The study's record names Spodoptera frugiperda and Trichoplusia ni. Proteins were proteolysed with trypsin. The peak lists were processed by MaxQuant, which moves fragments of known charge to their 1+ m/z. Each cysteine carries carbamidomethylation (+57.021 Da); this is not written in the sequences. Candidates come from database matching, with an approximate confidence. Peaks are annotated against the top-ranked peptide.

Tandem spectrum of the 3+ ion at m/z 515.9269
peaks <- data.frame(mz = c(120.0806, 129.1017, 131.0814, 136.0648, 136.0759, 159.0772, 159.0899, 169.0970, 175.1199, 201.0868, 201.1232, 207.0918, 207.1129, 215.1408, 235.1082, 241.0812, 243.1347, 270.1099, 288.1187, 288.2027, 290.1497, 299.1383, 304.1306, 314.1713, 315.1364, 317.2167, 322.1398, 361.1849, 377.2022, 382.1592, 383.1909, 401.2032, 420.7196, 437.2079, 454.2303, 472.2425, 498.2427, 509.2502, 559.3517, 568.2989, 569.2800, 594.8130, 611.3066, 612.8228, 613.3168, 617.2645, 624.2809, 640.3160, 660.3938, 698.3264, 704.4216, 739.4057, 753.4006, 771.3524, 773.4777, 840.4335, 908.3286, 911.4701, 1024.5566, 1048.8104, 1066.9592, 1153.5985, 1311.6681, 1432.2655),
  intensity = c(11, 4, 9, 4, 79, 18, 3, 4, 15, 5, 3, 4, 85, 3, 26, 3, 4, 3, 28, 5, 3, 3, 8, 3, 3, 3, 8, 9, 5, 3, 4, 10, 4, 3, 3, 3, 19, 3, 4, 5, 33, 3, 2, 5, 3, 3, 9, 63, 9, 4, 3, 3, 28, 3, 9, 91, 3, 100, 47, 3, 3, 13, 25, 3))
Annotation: 175.1199: y1, 290.1497: y2, 361.1849: y3, 498.2427: y4, 569.2800: y5, 640.3160: y6, 753.4006: y7, 377.2022: y7^2, 840.4335: y8, 420.7196: y8^2, 911.4701: y9, 1024.5566: y10, 1153.5985: y11, 612.8228: y12^2, 1311.6681: y13, 235.1082: b2, 322.1398: b3, 568.2989: y11-H2O^2, 304.1306: b3-H2O, 207.1129: a2, 131.0814: int. SA-CO, 159.0772: int. SA, 201.0868: int. AE, 201.1232: int. SL, 215.1408: int. EL-CO, 243.1347: int. EL, 270.1099: int. SAE-H2O, 288.1187: int. SAE, 314.1713: int. AEL, 401.2032: int. SAEL, 136.0759: immonium Y
Suggested sequence: AYSAELASLAAHADR 99%
Modifications: none | Calculated monoisotopic mass: 1544.7583 Da | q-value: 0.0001 | From protein: Spectrin beta chain, non-erythrocytic 1 isoform X1 (LOC113507246, A0A7E5WZP3) | Residues: 803-817 | Taxon: Trichoplusia ni